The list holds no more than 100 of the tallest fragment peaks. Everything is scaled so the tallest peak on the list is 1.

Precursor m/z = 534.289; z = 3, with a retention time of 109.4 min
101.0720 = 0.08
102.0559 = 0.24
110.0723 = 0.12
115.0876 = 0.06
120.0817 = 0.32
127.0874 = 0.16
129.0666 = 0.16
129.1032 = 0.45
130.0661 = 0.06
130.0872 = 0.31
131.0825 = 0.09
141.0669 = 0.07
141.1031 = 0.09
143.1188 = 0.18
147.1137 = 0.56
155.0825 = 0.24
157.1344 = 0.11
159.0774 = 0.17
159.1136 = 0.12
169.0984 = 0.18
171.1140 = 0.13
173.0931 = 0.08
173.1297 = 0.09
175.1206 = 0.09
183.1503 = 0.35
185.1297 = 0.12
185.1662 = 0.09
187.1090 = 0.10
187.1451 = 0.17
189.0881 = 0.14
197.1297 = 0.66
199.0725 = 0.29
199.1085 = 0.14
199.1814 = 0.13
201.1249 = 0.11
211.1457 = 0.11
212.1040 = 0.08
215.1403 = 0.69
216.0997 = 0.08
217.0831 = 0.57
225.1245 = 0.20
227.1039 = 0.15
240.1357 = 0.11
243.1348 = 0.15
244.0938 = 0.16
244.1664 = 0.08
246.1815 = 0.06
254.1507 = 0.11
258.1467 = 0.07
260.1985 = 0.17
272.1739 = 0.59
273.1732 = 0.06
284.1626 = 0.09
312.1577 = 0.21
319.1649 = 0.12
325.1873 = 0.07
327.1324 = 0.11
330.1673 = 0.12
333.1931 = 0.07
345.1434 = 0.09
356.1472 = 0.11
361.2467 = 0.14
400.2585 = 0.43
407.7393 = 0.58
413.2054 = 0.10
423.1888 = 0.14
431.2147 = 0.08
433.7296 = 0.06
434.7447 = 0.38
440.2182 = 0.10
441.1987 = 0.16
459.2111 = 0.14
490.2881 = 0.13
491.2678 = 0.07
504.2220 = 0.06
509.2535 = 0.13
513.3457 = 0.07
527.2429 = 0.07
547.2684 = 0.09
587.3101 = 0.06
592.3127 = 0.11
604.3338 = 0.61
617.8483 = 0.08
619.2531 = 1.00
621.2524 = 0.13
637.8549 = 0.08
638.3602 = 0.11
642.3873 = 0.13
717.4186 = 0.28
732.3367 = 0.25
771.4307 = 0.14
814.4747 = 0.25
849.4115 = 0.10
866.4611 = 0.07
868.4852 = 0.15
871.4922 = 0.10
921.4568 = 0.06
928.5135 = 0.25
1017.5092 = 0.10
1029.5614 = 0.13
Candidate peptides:
* EISEITGGPINETLK	almost certain, 99%
Modified residues: none | Matched intensity: 36% | Protein match: Malonyl-CoA decarboxylase, mitochondrial (MLYCD, O95822) | Residues: 362-376 | Organism: Homo sapiens | Neutral mass: 1599.845 Da | Residues the ladder does not order: E1-I2
Peak assignments: a2 = 215.14 | y5 = 604.33 | y7++ = 407.74 | y1 = 147.11 | y1-H2O = 129.10 | y1-NH3 = 130.09 | y6 = 717.42 | y7 = 814.47 | y9 = 928.51 | a1 = 102.06 | b3-H2O = 312.16 | b2-H2O = 225.12 | y2 = 260.20 | b4-H2O = 441.20 | b2 = 243.13 | b4 = 459.21 | y3 = 361.25 | y4 = 490.29 | y10 = 1029.56 | b3 = 330.17 | NET-H2O internal = 327.13 | y8 = 871.49 | NET internal = 345.14 | TGG internal = 216.10 | GGP internal = 212.10 | a4 = 431.21 | PIN internal = 325.19 | y5-NH3 = 587.31

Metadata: Origin (species): Homo sapiens. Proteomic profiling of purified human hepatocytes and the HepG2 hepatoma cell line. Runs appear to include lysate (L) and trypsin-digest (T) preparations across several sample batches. Sample conditions: method: Q Exactive, LC-MS/MS. Proteins were cut into peptides with trypsin. The technique used to fragment the peptides was HCD.